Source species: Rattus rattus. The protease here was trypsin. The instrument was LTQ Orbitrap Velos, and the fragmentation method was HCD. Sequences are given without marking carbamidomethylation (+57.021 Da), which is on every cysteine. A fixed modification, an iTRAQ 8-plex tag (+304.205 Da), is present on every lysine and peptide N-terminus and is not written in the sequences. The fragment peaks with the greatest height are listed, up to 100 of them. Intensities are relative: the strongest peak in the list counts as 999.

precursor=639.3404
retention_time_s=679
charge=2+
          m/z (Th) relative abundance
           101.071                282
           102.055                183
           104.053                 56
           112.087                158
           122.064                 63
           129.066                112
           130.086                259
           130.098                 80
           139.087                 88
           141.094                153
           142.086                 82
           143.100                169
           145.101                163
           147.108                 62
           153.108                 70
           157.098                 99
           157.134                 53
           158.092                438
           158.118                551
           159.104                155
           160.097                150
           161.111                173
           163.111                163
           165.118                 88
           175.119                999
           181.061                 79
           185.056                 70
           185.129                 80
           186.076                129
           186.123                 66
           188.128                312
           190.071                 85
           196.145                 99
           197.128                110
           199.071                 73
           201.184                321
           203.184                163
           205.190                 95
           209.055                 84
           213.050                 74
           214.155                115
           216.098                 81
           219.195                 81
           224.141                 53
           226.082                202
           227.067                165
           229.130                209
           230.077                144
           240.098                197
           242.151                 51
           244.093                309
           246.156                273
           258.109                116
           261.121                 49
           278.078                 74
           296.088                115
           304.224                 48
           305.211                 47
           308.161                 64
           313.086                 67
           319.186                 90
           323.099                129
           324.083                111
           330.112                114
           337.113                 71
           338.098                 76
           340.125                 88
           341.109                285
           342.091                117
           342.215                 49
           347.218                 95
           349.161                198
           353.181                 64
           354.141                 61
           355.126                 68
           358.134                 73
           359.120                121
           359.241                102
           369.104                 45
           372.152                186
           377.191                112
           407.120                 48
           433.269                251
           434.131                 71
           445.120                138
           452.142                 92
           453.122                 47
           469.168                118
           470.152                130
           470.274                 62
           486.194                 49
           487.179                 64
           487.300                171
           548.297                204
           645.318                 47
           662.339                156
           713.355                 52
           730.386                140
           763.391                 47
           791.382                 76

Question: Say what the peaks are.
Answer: 175.119: y1+ | 246.156: y2+ | 359.241: y3+ | 487.300: y4+ | 730.386: y6+ | 433.269: b1+ | 548.297: b2+ | 662.339: b3+ | 791.382: b4+ | 158.092: y1-NH3+ | 229.130: y2-NH3+ | 342.215: y3-NH3+ | 470.274: y4-NH3+ | 713.355: y6-NH3+ | 645.318: b3-NH3+ | 763.391: a4+ | 341.109: int(DNE-H2O) | 354.141: int(NEQ-H2O) | 359.120: int(DNE) | 372.152: int(NEQ) | 487.179: int(DNEQ) | 101.071: immonium Q | 102.055: immonium E | 112.087: immonium R-NH3 | 305.211: tag ion

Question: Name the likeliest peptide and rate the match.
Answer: QDNEQLAR, probability 99%

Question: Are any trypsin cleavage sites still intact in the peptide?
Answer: None.

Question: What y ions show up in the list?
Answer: y1, y2, y3, y4 and y6.

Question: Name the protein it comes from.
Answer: Brefeldin A-inhibited guanine nucleotide-exchange protein 1 (Arfgef1, D4A631, Rattus norvegicus), residues 1488 to 1495; the same sequence is also encoded elsewhere (other genes: 2).